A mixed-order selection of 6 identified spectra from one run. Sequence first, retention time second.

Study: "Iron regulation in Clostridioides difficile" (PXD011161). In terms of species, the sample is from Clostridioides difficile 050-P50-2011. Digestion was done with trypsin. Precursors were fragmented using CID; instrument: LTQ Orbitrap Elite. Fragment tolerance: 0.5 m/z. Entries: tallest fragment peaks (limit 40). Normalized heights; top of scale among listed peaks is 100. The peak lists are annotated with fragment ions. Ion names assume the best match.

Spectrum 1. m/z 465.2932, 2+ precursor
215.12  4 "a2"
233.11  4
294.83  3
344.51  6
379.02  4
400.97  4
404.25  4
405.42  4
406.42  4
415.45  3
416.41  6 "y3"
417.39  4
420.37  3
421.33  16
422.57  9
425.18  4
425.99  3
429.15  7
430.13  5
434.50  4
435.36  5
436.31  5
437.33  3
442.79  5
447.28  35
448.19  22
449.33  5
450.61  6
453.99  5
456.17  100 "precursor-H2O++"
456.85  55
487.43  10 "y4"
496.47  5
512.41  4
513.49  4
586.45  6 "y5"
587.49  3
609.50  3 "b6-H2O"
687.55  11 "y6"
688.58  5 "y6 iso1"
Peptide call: ELTVAIKR (confidence 0.95)
RT (min): 31.4

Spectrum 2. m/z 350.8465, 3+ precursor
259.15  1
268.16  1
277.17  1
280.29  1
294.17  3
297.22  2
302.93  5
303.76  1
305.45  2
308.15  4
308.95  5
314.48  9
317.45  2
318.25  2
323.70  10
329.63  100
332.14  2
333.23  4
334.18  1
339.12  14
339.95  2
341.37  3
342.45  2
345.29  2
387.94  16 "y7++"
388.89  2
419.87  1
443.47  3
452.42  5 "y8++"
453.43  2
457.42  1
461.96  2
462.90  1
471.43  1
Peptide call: M[Oxidation]EANNSIKK (confidence 0.90)
RT (min): 8.5

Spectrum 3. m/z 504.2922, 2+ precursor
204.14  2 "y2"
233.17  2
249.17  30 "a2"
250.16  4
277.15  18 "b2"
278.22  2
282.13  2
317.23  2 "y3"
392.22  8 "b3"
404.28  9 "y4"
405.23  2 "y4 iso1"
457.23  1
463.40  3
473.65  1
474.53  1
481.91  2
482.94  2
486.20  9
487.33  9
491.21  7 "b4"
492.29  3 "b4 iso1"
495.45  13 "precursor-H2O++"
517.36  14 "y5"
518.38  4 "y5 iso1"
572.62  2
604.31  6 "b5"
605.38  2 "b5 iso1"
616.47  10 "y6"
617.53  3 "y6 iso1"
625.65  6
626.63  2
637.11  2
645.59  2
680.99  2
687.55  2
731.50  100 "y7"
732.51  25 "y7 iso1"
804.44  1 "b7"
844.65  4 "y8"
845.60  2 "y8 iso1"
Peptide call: YLDVLSLGK (confidence 0.99)
RT (min): 63.9

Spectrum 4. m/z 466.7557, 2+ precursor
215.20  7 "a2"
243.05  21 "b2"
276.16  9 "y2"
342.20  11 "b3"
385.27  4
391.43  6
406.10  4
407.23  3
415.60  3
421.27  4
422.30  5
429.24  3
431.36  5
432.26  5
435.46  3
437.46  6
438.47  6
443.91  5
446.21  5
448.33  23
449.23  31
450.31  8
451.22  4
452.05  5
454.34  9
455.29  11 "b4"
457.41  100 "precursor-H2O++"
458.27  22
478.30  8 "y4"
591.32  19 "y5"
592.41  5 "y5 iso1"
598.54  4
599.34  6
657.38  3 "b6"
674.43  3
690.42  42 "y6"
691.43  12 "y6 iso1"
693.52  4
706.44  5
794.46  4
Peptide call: IEVISDTR (confidence 0.99)
RT (min): 33.2

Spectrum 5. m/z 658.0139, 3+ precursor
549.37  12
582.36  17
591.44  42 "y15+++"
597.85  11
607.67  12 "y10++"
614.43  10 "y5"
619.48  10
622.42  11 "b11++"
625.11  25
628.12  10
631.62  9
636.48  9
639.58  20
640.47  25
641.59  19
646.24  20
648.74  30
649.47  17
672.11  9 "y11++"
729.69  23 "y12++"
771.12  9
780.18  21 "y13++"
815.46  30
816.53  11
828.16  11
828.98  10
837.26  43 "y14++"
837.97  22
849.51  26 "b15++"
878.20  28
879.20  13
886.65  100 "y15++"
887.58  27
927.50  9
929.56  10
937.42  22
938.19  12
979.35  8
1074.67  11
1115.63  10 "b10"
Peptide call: VTVNTDEEKVKDLPEQK (confidence 0.99)
RT (min): 36.4

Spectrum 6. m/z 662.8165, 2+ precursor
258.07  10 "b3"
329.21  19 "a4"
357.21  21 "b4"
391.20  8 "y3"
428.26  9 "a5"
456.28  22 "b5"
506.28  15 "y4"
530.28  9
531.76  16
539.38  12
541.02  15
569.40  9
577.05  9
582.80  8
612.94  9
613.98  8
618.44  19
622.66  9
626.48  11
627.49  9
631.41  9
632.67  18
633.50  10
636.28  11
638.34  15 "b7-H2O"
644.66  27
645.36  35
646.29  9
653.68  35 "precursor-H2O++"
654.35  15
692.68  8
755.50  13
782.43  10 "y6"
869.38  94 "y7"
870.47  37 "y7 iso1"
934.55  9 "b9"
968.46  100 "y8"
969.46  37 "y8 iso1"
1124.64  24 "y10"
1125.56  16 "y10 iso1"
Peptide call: AEGVVSIYDDEK (confidence 0.99)
RT (min): 44.8